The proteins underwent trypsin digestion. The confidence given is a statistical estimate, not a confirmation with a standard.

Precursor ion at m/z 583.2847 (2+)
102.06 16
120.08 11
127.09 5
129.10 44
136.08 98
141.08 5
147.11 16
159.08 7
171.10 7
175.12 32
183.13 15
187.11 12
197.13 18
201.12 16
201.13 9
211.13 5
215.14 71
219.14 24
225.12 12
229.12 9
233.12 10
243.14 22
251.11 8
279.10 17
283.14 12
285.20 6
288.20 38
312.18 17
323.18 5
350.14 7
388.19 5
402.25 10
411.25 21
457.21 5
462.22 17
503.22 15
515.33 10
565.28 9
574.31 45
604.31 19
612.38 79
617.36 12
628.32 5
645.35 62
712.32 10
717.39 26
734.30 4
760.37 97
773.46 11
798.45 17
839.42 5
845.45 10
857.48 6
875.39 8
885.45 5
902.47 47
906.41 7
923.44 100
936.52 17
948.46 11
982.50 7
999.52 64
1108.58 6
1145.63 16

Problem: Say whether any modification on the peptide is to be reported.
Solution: The answer is no.

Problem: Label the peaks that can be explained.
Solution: 175.12 [y1], 312.18 [y2], 411.25 [y3], 574.31 [y4], 645.35 [y5], 323.18 [y5++], 760.37 [y6], 923.44 [y7], 462.22 [y7++], 243.14 [b2], 628.32 [y5-NH3], 906.41 [y7-NH3], 388.19 [b3-H2O], 102.06 [a1], 215.14 [a2], 279.10 [int(YD)], 350.14 [int(YDA)], 136.08 [immonium Y]

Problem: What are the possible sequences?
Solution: {"ELYDAYVHR": "99%"}

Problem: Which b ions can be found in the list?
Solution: b2.